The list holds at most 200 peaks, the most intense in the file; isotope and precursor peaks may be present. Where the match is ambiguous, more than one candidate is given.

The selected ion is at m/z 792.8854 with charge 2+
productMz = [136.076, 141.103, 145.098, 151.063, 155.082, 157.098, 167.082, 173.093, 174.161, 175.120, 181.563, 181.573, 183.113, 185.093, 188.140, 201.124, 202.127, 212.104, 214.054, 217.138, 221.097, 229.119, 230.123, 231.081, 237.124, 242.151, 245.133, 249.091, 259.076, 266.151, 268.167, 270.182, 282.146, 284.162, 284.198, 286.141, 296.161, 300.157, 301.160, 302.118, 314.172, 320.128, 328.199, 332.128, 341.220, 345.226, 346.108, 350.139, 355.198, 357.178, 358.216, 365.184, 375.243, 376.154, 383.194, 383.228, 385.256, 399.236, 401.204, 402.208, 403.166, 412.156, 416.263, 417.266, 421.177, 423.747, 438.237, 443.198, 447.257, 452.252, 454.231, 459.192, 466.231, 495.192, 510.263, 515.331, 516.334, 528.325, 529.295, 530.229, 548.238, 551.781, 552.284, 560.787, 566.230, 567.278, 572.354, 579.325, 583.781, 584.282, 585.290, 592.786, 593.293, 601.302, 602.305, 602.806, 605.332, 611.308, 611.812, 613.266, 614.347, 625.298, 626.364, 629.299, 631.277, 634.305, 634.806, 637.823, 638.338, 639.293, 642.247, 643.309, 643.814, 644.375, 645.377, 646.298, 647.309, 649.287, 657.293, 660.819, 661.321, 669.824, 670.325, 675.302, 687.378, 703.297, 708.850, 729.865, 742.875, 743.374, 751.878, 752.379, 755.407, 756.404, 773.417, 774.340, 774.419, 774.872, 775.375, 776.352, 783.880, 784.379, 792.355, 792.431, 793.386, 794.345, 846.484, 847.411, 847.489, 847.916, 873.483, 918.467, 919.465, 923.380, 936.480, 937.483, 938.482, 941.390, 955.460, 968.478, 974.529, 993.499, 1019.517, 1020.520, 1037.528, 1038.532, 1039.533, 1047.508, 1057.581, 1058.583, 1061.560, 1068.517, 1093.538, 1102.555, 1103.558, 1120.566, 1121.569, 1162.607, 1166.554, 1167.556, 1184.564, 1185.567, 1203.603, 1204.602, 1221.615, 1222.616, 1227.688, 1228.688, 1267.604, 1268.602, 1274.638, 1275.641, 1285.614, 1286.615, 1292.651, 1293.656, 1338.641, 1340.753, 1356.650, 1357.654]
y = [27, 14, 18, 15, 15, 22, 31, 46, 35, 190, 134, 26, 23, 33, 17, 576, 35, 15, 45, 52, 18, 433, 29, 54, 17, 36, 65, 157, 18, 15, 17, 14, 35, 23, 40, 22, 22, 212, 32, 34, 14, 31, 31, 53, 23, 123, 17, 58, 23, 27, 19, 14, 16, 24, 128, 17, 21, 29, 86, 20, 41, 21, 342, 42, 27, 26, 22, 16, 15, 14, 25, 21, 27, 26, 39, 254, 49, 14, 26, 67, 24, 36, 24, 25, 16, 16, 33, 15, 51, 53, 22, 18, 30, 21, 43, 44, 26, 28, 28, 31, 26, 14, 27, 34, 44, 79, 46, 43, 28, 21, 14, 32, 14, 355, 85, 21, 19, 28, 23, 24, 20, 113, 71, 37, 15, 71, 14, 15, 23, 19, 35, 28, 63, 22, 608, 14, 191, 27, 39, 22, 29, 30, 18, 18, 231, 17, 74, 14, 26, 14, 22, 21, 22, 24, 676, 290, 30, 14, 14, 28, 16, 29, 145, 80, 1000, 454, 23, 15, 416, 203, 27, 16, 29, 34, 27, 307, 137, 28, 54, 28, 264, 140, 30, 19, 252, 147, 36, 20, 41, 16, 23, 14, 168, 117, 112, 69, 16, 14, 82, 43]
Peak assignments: 136.08 imm(Y); 145.10 internal-AT-CO; 155.08 internal-AT-H2O; 173.09 internal-AT; 175.12 y1; 201.12 a2; 202.13 a2 isotope; 221.10 internal-TM[Oxidation]-CO; 229.12 b2; 230.12 b2 isotope; 231.08 internal-TM[Oxidation]-H2O; 242.15 internal-AK[Acetyl]; 249.09 internal-TM[Oxidation]; 282.15 b3-H2O; 300.16 b3; 301.16 b3 isotope; 302.12 internal-ATM[Oxidation]-H2O; 320.13 internal-ATM[Oxidation]; 328.20 y2-NH3; 332.13 internal-TM[Oxidation]T-H2O; 341.22 internal-VAK[Acetyl]; 345.23 y2; 350.14 internal-TM[Oxidation]T; 383.19 b4-H2O; 399.24 y3-NH3; 401.20 b4; 402.21 b4 isotope; 412.16 internal-M[Oxidation]TY; 416.26 y3; 417.27 y3 isotope; 421.18 internal-ATM[Oxidation]T; 510.26 y8-H2O++; 515.33 y4; 516.33 y4 isotope; 530.23 b5-H2O; 548.24 b5; 560.79 y9-CH4SO++; 583.78 y9-H2O++; 584.28 y9-H2O++ isotope; 585.29 b6-CH4SO; 592.79 y9++; 611.31 y10-CH4SO++; 611.81 y10-CH4SO++ isotope; 626.36 y5-H2O; 631.28 b6-H2O; 634.31 y10-H2O++; 634.81 y10-H2O++ isotope; 643.31 y10++; 643.81 y10++ isotope; 644.38 y5; 645.38 y5 isotope; 649.29 b6; 669.82 y11-H2O++; 670.33 y11-H2O++ isotope; 755.41 y6-H2O; 756.40 y6-H2O isotope; 773.42 y6; 774.42 y6 isotope; 783.88 prec-H2O++; 784.38 prec-H2O++ isotope; 918.47 y7-H2O; 919.47 y7-H2O isotope; 923.38 b8-H2O; 936.48 y7; 937.48 y7 isotope; 938.48 y7 2nd isotope; 941.39 b8; 1019.52 y8-H2O; 1020.52 y8-H2O isotope; 1037.53 y8; 1038.53 y8 isotope; 1039.53 y8 2nd isotope; 1120.57 y9-CH4SO; 1121.57 y9-CH4SO isotope; 1166.55 y9-H2O; 1167.56 y9-H2O isotope; 1184.56 y9; 1185.57 y9 isotope; 1221.62 y10-CH4SO; 1222.62 y10-CH4SO isotope; 1267.60 y10-H2O; 1268.60 y10-H2O isotope; 1285.61 y10; 1286.62 y10 isotope; 1292.65 y11-CH4SO; 1293.66 y11-CH4SO isotope; 1338.64 y11-H2O; 1356.65 y11; 1357.65 y11 isotope
Matches:
- DLATM[Oxidation]TYEEVAK[Acetyl]R (very strong)
Formula: C67H109N17O25S | Monoisotopic mass: 1583.7501 Da | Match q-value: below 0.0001 | Protein match: Fatty acid synthase subunit beta (FAS1, P07149) | Taxon: Saccharomyces cerevisiae | Precursor neutral mass: 1583.756 Da | Residues the ladder does not order: D1-L2

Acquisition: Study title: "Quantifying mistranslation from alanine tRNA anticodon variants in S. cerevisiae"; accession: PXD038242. In terms of species, the sample is from Saccharomyces cerevisiae. Sample details: material: cells; medium: medium lacking leucine and uracil. The digestion used trypsin. How were the spectra acquired? On Orbitrap Eclipse, using HCD.